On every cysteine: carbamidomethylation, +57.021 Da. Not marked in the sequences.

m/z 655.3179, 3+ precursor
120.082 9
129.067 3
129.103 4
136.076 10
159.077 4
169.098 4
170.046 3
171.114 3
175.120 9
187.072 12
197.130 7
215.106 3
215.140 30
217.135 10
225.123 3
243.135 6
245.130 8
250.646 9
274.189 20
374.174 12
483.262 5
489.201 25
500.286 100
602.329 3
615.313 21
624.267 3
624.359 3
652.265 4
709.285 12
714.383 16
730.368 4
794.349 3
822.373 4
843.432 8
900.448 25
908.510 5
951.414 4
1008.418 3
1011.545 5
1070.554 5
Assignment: EIPFEDYGLGEVDPEVR
Match confidence: confident
Alternative assignments: none
Molecular formula: C88H130N20O31 | Calculated mass: 1962.9211 Da | Mass error: +5.5 ppm | Intensity explained: 87% | Neutral mass: 1962.932 Da
Assignments: 500.286 (y(4)), 215.140 (a(2)), 489.201 (PFED internal), 900.448 (y(8)), 615.313 (y(5)), 274.189 (y(2)), 714.383 (y(6)), 187.072 (GE internal), 709.285 (PFEDYG internal), 374.174 (PFE internal), 217.135 (PF-CO internal), 136.076 (Imm-Y), 175.120 (y(1)), 250.646 (y(4)²⁺), 120.082 (Imm-F), 843.432 (y(7)), 245.130 (PF internal), 243.135 (b(2)), 483.262 (y(4)-NH3), 1070.554 (y(10)), 951.414 (b(8)), 159.077 (GE-CO internal), 652.265 (PFEDY internal), 171.114 (GL internal), 215.106 (VD internal), 225.123 (b(2)-H2O)

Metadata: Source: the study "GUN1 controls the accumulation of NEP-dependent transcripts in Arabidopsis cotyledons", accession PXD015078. The material is from Arabidopsis thaliana. The sample: strain: Col-0; genotype: wild type; material: seedlings (cotyledons); treatment: lincomycin; time: 6 days after sowing; extract: soluble protein fraction. The digest was prepared with trypsin. Spectra from Q Exactive.